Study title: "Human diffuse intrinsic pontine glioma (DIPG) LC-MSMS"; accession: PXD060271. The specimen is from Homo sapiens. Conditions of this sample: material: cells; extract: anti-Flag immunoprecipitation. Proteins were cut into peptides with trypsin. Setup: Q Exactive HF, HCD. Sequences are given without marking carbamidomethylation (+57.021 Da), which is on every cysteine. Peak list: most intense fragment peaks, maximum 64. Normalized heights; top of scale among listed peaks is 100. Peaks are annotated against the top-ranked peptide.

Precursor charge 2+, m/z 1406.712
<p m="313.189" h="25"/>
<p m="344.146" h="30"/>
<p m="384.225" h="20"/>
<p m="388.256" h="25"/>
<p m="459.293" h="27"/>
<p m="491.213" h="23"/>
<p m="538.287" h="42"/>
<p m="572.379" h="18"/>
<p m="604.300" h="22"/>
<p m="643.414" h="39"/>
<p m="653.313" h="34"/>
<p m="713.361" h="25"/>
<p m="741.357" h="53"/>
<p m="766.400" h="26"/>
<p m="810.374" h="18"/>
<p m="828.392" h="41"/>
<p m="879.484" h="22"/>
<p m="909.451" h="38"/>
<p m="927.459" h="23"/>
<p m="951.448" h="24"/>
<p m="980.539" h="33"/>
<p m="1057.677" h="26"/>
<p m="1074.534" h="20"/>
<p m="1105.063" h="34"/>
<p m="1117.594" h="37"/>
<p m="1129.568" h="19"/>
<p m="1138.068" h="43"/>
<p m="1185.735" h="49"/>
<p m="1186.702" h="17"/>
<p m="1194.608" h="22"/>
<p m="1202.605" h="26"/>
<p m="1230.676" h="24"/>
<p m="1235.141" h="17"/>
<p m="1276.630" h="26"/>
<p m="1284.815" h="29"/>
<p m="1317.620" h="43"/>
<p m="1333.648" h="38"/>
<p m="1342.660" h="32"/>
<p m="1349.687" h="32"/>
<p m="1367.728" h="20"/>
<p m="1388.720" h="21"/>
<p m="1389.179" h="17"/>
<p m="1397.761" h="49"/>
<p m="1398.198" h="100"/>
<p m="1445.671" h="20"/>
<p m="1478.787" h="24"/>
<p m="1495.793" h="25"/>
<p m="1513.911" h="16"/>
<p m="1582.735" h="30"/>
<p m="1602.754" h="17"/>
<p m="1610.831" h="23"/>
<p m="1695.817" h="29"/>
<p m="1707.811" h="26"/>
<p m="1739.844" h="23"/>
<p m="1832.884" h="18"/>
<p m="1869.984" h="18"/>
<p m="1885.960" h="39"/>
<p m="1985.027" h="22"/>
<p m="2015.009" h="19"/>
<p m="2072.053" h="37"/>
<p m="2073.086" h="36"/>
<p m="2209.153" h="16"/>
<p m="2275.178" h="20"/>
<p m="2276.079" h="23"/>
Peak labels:
y(4): 538.29
y(5) +D: 653.31
y(6) +L: 766.40
y(7) +L: 879.48
y(8) +T: 980.54
y(9) +H: 1117.59
y(10) +L: 1230.68
y(11) +H: 1367.73
y(12) +Q: 1495.79
y(13) +D: 1610.83
y(15) +FQ: 1885.96
y(16) +V: 1985.03
y(17) +S: 2072.05
y(18)++ +H: 1105.06
y(20)++ +FL: 1235.14
b(3) +DLD: 344.15
b(4) +F: 491.21
b(5) +L: 604.30
b(6) +H: 741.36
b(7) +S: 828.39
b(8) +V: 927.46
b(9) +F: 1074.53
b(10) +Q: 1202.61
b(11) +D: 1317.62
b(12) +Q: 1445.67
b(13) +H: 1582.74
b(14) +L: 1695.82
b(15) +H: 1832.88
b(19)++: 1138.07
b(20)++ +L: 1194.61
b(22)++ +YD: 1333.65
y(12)-NH3: 1478.79
b(7)-H2O: 810.37
b(8)-H2O: 909.45
b(19)-NH3++: 1129.57
a(6): 713.36
precursor-NH3++: 1398.20
Rank 1: DLDFLHSVFQDQHLHTLLDLYDK 0.99
Intensity explained: 62% | Species: Homo sapiens | Order not fixed by the main ion series: D1-D3, Y21-D22